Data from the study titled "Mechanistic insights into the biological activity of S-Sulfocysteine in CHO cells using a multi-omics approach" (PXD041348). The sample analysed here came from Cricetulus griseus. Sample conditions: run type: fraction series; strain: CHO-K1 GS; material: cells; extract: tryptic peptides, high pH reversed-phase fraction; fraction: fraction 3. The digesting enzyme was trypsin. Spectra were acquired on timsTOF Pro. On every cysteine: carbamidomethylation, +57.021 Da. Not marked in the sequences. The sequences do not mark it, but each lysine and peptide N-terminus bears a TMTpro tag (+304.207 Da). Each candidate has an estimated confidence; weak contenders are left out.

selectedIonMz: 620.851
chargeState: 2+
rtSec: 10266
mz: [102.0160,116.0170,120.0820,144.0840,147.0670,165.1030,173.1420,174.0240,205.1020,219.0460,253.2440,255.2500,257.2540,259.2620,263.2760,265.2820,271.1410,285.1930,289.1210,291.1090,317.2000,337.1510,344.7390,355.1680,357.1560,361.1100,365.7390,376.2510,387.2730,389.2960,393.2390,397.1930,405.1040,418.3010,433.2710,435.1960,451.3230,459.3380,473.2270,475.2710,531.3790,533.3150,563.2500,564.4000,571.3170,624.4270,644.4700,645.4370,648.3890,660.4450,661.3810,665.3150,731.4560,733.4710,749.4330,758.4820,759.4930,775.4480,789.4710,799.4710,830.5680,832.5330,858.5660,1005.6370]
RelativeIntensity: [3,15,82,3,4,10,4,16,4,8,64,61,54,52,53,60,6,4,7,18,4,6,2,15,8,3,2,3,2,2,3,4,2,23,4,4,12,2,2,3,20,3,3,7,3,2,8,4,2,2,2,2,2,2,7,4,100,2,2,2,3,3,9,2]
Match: LILDVFCG
Match probability: 0.98
Molecular formula: C51[13C]7H94N10[15N]2O15S; Calculated mass: 1239.6858 Da; Matched intensity: 27%; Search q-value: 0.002; Precursor neutral mass: 1239.687 Da; Cleavage: one end was not made by the enzyme; Order not shown by the fragments: C7-G8
Fragment assignments: immonium F (120.0820), b1 (418.3010), b3 (644.4700), b4 (759.4930), a5 (830.5680), b5 (858.5660), b6 (1005.6370)